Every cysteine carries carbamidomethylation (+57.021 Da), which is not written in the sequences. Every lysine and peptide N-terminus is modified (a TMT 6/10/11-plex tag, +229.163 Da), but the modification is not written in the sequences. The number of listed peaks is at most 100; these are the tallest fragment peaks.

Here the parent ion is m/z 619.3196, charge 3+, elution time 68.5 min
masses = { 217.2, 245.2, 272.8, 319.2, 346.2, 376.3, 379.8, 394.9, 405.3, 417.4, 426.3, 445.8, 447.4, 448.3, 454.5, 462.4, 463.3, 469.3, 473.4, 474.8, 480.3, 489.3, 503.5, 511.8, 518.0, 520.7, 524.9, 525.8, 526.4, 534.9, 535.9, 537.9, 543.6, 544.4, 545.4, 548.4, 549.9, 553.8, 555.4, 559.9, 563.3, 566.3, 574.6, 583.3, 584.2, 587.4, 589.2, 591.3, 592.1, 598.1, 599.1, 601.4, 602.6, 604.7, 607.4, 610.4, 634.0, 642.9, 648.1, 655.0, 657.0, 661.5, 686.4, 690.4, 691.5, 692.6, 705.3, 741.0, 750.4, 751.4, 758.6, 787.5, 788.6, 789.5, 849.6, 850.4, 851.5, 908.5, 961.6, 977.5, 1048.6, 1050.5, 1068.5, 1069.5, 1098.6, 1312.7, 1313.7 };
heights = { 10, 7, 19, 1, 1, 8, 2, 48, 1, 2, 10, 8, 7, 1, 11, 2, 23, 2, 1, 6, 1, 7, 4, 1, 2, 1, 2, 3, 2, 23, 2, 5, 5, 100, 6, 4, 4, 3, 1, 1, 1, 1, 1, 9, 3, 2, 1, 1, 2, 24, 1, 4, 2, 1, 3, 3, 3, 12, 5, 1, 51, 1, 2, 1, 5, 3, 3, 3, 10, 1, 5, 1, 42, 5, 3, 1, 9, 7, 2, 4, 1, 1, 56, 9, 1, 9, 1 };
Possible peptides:
* ENGGYTGCPFPAK (prob. 99%)
PTMs: only the fixed ones; Formula: C77[13C]8H128N18[15N]2O24S; Intensity explained: 71%; Backbone bonds with an ion: 9 of 12; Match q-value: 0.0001
Fragment annotation: y3 544.4; b8 1068.5; b10²⁺ 657.0; y5²⁺ 394.9; y5 788.6; b8²⁺ 534.9; y3²⁺ 272.8; b7²⁺ 454.5; b5 750.4; b6²⁺ 426.3; b6 851.5; b9²⁺ 583.3; b8 M+1 1069.5; b10 1312.7; b7-H2O²⁺ 445.8; y1 376.3; y2 447.4; b7 908.5; y6²⁺ 474.8; y3 M+1 545.4; y5 M+1 789.5; y4 691.5; y7²⁺ 503.5; b8-H2O²⁺ 525.8; y8²⁺ 553.8; b11²⁺ 705.3; b4 587.4; y2 M+1 448.3; b10 M+1 1313.7; b5 M+1 751.4

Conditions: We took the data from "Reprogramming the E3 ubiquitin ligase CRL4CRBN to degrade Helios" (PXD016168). The analysed material came from Homo sapiens. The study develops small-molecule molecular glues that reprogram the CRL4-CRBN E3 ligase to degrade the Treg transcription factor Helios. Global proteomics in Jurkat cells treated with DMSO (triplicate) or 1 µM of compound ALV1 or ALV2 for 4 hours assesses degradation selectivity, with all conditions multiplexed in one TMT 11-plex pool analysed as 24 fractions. Conditions of this sample: run type: fraction series; strain: Jurkat; material: cells; health: T-cell acute lymphoblastic leukemia cell line; time: 4 hours; tmt channels: vehicle (DMSO) x3, ALV1 1 µM, ALV2 1 µM; fraction: 10. Digestion protease: trypsin. Setup: Orbitrap Fusion Lumos, CID. The fragment scans are low resolution (about ±0.5 m/z).